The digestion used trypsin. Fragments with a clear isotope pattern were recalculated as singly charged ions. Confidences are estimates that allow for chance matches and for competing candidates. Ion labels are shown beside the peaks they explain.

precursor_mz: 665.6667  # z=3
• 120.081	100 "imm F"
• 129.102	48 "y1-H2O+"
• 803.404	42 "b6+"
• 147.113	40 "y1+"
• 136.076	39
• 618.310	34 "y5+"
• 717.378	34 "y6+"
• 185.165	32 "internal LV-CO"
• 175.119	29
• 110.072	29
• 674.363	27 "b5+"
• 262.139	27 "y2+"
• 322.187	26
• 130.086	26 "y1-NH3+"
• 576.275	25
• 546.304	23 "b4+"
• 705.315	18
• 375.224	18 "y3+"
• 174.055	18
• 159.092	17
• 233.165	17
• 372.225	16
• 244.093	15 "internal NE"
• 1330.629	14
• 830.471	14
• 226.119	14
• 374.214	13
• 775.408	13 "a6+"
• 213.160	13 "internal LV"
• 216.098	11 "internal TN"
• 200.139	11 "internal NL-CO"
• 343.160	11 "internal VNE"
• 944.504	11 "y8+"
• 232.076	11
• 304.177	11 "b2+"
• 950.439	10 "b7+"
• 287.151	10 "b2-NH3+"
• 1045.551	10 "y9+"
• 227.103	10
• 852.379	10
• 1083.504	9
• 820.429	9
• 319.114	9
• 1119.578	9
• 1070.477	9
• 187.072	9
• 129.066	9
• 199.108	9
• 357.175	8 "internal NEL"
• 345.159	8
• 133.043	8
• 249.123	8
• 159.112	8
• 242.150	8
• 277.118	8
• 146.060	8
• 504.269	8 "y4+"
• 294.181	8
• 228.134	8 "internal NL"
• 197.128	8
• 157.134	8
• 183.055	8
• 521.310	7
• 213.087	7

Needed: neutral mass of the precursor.
1993.978 Da, calculated as (m/z − 1.00728) × 3.

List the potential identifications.
1. FRIEQEM(ox)TNLVNELDK	very strong

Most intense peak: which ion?
The signal at m/z 120.081 is annotated imm F: the immonium ion of phenylalanine.